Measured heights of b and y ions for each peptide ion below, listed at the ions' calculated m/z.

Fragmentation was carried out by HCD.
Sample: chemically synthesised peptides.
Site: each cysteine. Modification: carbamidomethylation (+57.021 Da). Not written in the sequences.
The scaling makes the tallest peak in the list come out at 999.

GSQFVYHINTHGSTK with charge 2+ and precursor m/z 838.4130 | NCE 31
145.061 40 b(2)
147.113 60 y(1)
248.160 60 y(2)
273.119 400 b(3)
335.193 100 y(3)
392.214 330 y(4)
420.188 480 b(4)
497.757 180 y(9)++
519.256 210 b(5)
529.273 250 y(5)
579.289 200 y(10)++
628.823 150 y(11)++
630.321 180 y(6)
642.810 20 b(11)++
671.320 50 b(12)++
682.320 70 b(6)
702.357 120 y(12)++
714.836 70 b(13)++
744.363 410 y(7)
765.360 60 b(14)++
766.386 110 y(13)++
809.902 30 y(14)++
819.378 230 b(7)
857.448 460 y(8)
932.462 180 b(8)
994.506 659 y(9)
1046.505 90 b(9)
1147.553 40 b(10)
1157.570 999 y(10)
1256.638 320 y(11)
1284.612 50 b(11)
1341.633 40 b(12)
1403.707 160 y(12)

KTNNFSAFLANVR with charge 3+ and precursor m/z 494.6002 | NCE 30
175.119 50 y(1)
274.187 30 y(2)
286.679 50 y(5)++
344.193 20 b(3)
346.672 20 b(6)++
360.214 40 y(6)++
388.230 190 y(3)
458.236 70 b(4)
459.267 999 y(4)
572.352 629 y(5)
605.304 100 b(5)
692.336 70 b(6)
719.420 320 y(6)
763.373 330 b(7)
790.457 130 y(7)
877.489 30 y(8)
910.442 170 b(8)

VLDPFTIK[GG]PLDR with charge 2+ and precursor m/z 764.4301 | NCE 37
175.119 380 y(1)
213.160 160 b(2)
290.146 30 y(2)
328.187 70 b(3)
403.230 20 y(3)
425.239 30 b(4)
428.256 20 y(6)++
478.780 40 y(7)++
500.283 939 y(4)
572.308 20 b(5)
600.840 100 y(9)++
742.421 699 y(5)
786.440 10 b(7)
855.505 519 y(6)
956.552 999 y(7)
1103.621 390 y(8)
1200.674 849 y(9)
1315.700 190 y(10)

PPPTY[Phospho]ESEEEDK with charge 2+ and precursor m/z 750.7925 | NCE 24
147.113 60 y(1)
195.113 60 b(2)
262.140 120 y(2)
391.182 40 y(3)
520.225 50 y(4)
653.740 460 y(10)++
702.266 999 y(11)++
736.300 40 y(6)
765.286 10 b(6)
981.360 60 b(8)
1110.403 60 b(9)
1239.445 120 b(10)
1306.472 200 y(10)
1354.472 100 b(11)

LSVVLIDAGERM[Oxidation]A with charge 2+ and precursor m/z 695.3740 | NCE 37
201.123 843 b(2)
237.090 94 y(2)
300.192 905 b(3)
393.191 187 y(3)
399.260 780 b(4)
512.344 125 b(5)
522.234 62 y(4)
579.255 406 y(5)
650.293 968 y(6)
765.320 999 y(7)
878.404 843 y(8)
991.488 718 y(9)
1090.556 281 y(10)
1189.625 31 y(11)
1276.657 31 y(12)

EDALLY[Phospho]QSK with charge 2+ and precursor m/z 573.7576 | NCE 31
147.113 30 y(1)
234.145 80 y(2)
245.077 190 b(2)
316.114 210 b(3)
359.662 40 y(5)++
362.203 90 y(3)
416.204 160 y(6)++
429.198 40 b(4)
605.233 709 y(4)
718.317 999 y(5)
831.401 280 y(6)
902.438 180 y(7)
1017.465 30 y(8)

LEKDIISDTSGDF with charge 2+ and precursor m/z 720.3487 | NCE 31
166.086 999 y(1)
243.134 190 b(2)
281.113 599 y(2)
338.135 160 y(3)
371.229 60 b(3)
425.167 220 y(4)
457.745 60 b(8)++
486.256 539 b(4)
508.269 70 b(9)++
526.214 200 y(5)
599.340 899 b(5)
637.809 80 b(12)++
712.424 679 b(6)
728.273 210 y(7)
799.456 180 b(7)
841.357 90 y(8)
914.483 190 b(8)
1015.531 110 b(9)
1102.563 70 b(10)
1159.584 100 b(11)
1197.563 130 y(11)
1274.611 290 b(12)

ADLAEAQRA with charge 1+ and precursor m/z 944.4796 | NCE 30
246.156 60 y(2)
300.155 60 b(3)
371.193 60 b(4)
374.215 40 y(3)
445.252 220 y(4)
500.235 50 b(5)
571.272 80 b(6)
699.331 40 b(7)
758.416 999 y(7)
855.432 150 b(8)
873.442 609 y(8)

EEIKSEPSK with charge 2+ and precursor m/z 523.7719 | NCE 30
147.113 430 y(1)
234.145 200 y(2)
259.092 719 b(2)
331.198 999 y(3)
338.187 90 y(6)++
394.729 370 y(7)++
459.251 160 y(8)++
460.240 90 y(4)
547.272 779 y(5)
675.367 779 y(6)
716.346 210 b(6)
788.451 609 y(7)
900.431 80 b(8)

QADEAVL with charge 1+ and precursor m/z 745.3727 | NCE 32
200.103 530 b(2)
231.170 123 y(2)
315.130 555 b(3)
444.173 641 b(4)
515.210 999 b(5)
614.278 259 b(6)

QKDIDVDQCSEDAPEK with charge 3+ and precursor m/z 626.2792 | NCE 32
147.113 460 y(1)
187.108 190 y(3)++
276.155 100 y(2)
373.208 999 y(3)
407.701 130 b(7)++
444.245 500 y(4)
559.272 300 y(5)
600.299 210 b(5)
688.315 290 y(6)
699.367 160 b(6)
775.347 909 y(7)
814.394 200 b(7)
935.378 539 y(8)
1063.436 80 y(9)

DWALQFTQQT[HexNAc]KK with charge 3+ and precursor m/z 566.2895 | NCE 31
147.113 70 y(1)
275.208 40 y(2)
302.114 999 b(2)
373.151 589 b(3)
486.235 70 b(4)
579.335 10 y(3)
606.317 50 y(8)++
662.859 40 y(9)++
698.378 90 y(10)++
707.393 10 y(4)
1083.568 40 y(7)

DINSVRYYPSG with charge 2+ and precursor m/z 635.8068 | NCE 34
163.071 50 y(2)
229.118 210 b(2)
260.124 999 y(3)
343.161 70 b(3)
423.187 60 y(4)
424.717 10 b(7)++
430.193 40 b(4)
685.363 180 b(6)
742.352 130 y(6)
841.420 110 y(7)
848.426 250 b(7)
928.452 210 y(8)
1011.489 519 b(8)
1042.495 509 y(9)